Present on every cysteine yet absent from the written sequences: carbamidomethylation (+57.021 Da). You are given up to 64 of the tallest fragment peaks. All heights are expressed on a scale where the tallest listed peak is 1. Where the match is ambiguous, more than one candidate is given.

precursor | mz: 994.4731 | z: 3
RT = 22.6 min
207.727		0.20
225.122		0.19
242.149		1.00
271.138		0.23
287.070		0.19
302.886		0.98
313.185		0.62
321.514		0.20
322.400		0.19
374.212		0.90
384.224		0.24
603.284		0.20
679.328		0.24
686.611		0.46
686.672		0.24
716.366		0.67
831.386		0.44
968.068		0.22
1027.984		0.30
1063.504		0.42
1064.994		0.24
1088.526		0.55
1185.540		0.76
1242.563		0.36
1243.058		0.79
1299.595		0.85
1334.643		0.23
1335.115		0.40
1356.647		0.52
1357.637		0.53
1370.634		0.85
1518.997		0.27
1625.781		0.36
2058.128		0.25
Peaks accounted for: 225.122 (b2-NH3), 242.149 (b2), 271.138 (internal QAA), 313.185 (b3), 374.212 (y4), 384.224 (b4), 603.284 (y7), 716.366 (y8), 831.386 (y9), 1027.984 (y22^2+), 1063.504 (y23^2+), 1088.526 (y12), 1185.540 (y25^2+), 1242.563 (y14-NH3), 1243.058 (y26^2+), 1299.595 (y27^2+), 1335.115 (y28^2+), 1356.647 (y15), 1370.634 (y29^2+)
First choice: LQAALDN(+0.98)EAGGRPAMEPGNGSLDLGGDAAGR
ID confidence: 85%
Runners-up: none close
Formula: C121H197N39O47S
Bonds covered: 13 of 30
Measured neutral mass: 2980.397 Da

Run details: organism=Mus musculus. For digestion, trypsin was used. Which instrument and fragmentation? Q Exactive and HCD.